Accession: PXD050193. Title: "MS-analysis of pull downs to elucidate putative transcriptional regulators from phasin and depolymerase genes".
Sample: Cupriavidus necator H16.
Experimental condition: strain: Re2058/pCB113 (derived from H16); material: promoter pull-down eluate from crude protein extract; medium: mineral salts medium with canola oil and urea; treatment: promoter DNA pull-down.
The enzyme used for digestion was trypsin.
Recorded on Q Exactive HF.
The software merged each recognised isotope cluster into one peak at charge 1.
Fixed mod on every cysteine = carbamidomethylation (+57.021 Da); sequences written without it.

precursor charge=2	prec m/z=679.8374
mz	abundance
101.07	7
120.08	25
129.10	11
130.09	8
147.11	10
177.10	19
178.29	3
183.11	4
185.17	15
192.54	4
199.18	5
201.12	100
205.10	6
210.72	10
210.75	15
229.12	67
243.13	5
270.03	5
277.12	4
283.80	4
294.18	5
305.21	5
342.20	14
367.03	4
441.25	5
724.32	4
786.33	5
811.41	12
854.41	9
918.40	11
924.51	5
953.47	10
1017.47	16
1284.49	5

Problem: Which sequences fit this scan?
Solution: {"DLIVDM[Oxidation]TNFFK": "99%"}

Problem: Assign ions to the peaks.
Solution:
147.11,y1
294.18,y2
441.25,y3
918.40,y7
1017.47,y8
229.12,b2
342.20,b3
129.10,y1-H2O
130.09,y1-NH3
854.41,y7-CH4SO
953.47,y8-CH4SO
201.12,a2
120.08,F immonium

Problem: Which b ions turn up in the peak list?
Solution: b2 and b3.

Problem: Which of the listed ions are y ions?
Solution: y1, y2, y3, y7 and y8.

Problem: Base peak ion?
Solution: The peak at m/z 201.12 is the ion a2, which here means the first 2 residues (DL), charge 1+, minus CO.

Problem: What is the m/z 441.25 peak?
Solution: mz=441.25; ion=y3; description=the last 3 residues (FFK), charge 1+